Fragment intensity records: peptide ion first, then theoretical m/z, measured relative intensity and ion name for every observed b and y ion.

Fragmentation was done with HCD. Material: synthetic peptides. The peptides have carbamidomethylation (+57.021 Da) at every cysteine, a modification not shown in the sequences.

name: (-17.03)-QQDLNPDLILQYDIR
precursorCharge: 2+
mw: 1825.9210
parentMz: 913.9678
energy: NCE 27
x: [1245.684, 355.125, 807.436, 468.209, 582.252, 920.520, 694.352, 288.203, 566.293, 1359.727, 1033.604, 240.098, 403.230, 907.416, 623.346, 175.119, 680.367, 794.332, 1148.631, 1020.500]
RelativeIntensity: [100, 62, 44, 35, 25, 24, 21, 20, 15, 13, 12, 10, 9, 8, 7, 6, 5, 5, 4, 3]
ann: ["y10", "b3", "y6", "b4", "b5", "y7", "y5", "y2", "y4", "y11", "y8", "b2", "y3", "b8", "y10^2+", "y1", "y11^2+", "b7", "y9", "b9"]

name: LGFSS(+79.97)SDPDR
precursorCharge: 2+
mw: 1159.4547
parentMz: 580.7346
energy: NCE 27
x: [387.199, 589.258, 843.288, 1047.378, 175.119, 495.682, 774.271, 171.113, 502.226, 524.193, 318.181]
RelativeIntensity: [100, 27, 23, 19, 15, 15, 14, 13, 12, 8, 6]
ann: ["y3", "y5", "y7", "y9", "y1", "y8^2+", "b7", "b2", "y4", "y9^2+", "b3"]

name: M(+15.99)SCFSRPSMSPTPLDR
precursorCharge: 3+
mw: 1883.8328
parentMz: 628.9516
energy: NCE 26
x: [628.824, 825.890, 698.383, 745.875, 869.406, 500.283, 672.340, 349.695, 235.075, 395.105, 594.236, 601.330, 785.415]
RelativeIntensity: [100, 54, 38, 38, 38, 31, 31, 23, 15, 15, 8, 8, 8]
ann: ["y11^2+", "y14^2+", "y6", "y13^2+", "y15^2+", "y4", "y12^2+", "y6^2+", "b2", "b3", "b10^2+", "y5", "y7"]

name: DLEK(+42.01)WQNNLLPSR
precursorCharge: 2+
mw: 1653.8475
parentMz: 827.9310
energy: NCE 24
x: [359.204, 1127.596, 472.288, 941.516, 1183.574, 1296.658, 528.266, 813.458, 1297.701, 649.354, 714.346, 229.118, 358.161, 585.372, 699.415, 842.404, 1070.490, 175.119, 262.151, 713.875, 956.447, 1426.744]
RelativeIntensity: [100, 21, 18, 16, 14, 14, 12, 10, 9, 6, 6, 3, 3, 3, 3, 3, 3, 2, 2, 2, 2, 1]
ann: ["y3", "y9", "y4", "y8", "b9", "b10", "b4", "y7", "y10", "y10^2+", "b5", "b2", "b3", "y5", "y6", "b6", "b8", "y1", "y2", "y11^2+", "b7", "y11"]

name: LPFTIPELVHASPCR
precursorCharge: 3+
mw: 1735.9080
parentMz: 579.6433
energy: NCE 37
x: [583.293, 727.330, 1165.578, 590.271, 519.234, 364.169, 826.399, 211.144, 432.202, 939.483, 470.245, 639.835, 459.260, 1068.526, 175.119, 534.766, 413.703, 690.359, 358.213, 572.344, 763.893, 798.440, 1278.662, 1379.710]
RelativeIntensity: [100, 70, 58, 54, 31, 29, 24, 16, 14, 13, 9, 9, 8, 8, 7, 7, 5, 4, 2, 2, 2, 2, 2, 2]
ann: ["y10^2+", "y6", "y10", "y5", "y4", "y6^2+", "y7", "b2", "y3", "y8", "y8^2+", "y11^2+", "b4", "y9", "y1", "y9^2+", "y7^2+", "y12^2+", "b3", "b5", "y13^2+", "b7", "y11", "y12"]

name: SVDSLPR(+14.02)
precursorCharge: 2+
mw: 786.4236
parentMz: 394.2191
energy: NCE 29
x: [601.330, 486.303, 187.108, 189.135, 286.187, 399.271, 302.135]
RelativeIntensity: [100, 28, 15, 11, 9, 3, 2]
ann: ["y5", "y4", "b2", "y1", "y2", "y3", "b3"]

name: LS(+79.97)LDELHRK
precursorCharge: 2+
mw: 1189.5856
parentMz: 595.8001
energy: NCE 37
x: [797.426, 682.399, 440.273, 553.357, 303.214, 399.217, 341.703, 910.510, 147.113, 455.759, 277.182, 281.090]
RelativeIntensity: [100, 81, 78, 70, 43, 31, 21, 15, 14, 8, 5, 3]
ann: ["y6", "y5", "y3", "y4", "y2", "y6^2+", "y5^2+", "y7", "y1", "y7^2+", "y4^2+", "b2"]

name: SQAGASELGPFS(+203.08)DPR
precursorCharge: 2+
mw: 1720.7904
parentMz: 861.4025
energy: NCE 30
x: [272.172, 216.098, 978.453, 287.135, 718.339, 1307.611, 415.194, 921.431, 1091.537, 175.119, 387.199, 631.268, 744.352, 344.156, 801.374, 1220.579, 1435.670, 1506.707, 502.226, 1378.649]
RelativeIntensity: [100, 17, 11, 8, 7, 6, 5, 5, 5, 3, 3, 3, 3, 2, 2, 2, 2, 2, 1, 1]
ann: ["y2", "b2", "y7", "b3", "y12^2+", "y10", "b5", "y6", "y8", "y1", "y3", "b7", "b8", "b4", "b9", "y9", "y12", "y13", "b6", "y11"]

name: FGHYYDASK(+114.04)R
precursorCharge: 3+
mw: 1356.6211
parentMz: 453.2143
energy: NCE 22
x: [504.289, 783.310, 392.158, 288.167, 575.326, 605.784, 417.257, 427.677, 690.353, 577.273, 854.347, 252.648, 342.156, 175.119, 508.743, 668.283, 505.219, 345.680, 427.212]
RelativeIntensity: [100, 70, 62, 52, 42, 37, 35, 30, 29, 24, 23, 21, 19, 15, 14, 14, 12, 10, 9]
ann: ["y3", "b6", "b6^2+", "y4^2+", "y4", "y9^2+", "y2", "b7^2+", "y5", "y8^2+", "b7", "y3^2+", "b3", "y1", "y7^2+", "b5", "b4", "y5^2+", "y6^2+"]